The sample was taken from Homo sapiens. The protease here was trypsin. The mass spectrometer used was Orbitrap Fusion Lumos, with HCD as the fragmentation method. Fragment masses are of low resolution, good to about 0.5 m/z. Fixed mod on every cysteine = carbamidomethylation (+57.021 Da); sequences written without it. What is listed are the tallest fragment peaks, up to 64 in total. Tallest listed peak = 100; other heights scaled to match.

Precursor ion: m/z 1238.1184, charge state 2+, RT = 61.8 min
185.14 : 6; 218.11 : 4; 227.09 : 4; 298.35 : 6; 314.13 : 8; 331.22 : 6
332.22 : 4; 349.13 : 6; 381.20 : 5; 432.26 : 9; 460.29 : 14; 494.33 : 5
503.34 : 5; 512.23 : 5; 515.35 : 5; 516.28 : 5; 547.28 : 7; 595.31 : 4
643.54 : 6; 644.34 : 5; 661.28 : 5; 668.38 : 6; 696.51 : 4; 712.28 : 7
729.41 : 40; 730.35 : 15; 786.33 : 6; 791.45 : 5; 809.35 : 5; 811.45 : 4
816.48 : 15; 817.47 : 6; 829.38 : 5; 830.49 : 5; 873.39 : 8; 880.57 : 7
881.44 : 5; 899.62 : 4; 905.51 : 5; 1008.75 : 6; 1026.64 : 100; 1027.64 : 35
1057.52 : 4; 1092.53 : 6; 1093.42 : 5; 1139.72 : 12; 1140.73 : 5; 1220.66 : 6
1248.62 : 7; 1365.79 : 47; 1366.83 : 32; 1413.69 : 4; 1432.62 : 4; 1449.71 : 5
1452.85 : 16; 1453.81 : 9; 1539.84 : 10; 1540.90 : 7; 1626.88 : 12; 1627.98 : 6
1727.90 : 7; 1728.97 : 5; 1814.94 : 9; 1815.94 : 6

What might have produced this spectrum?
* NSPSFQSTSSSPEIPLSPEATLAK (confidence 0.99)

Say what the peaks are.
{"y10": 1026.64, "y13": 1365.79, "y7": 729.41, "y10 iso1": 1027.64, "y13 iso1": 1366.83, "y14": 1452.85, "y8": 816.48, "y11": 1139.72, "y16": 1626.88, "y15": 1539.84, "y14 iso1": 1453.81, "y4": 432.26, "y18": 1814.94, "y3-NH3": 314.13, "y15 iso1": 1540.90, "y17": 1727.90, "y16 iso1": 1627.98, "b11-H2O": 1092.53, "y8 iso1": 817.47, "b2-NH3": 185.14, "y3": 331.22, "b6": 661.28, "y5": 503.34, "b14": 1449.71, "b5-NH3": 516.28, "y11 iso1": 1140.73, "b5-H2O": 515.35, "b14-NH3": 1432.62, "y2": 218.11}

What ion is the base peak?
The m/z 1026.64 peak is y10, meaning the last 10 residues (PLSPEATLAK), charge 1+.

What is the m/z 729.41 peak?
The peak at m/z 729.41 is y7: the last 7 residues (PEATLAK), charge 1+.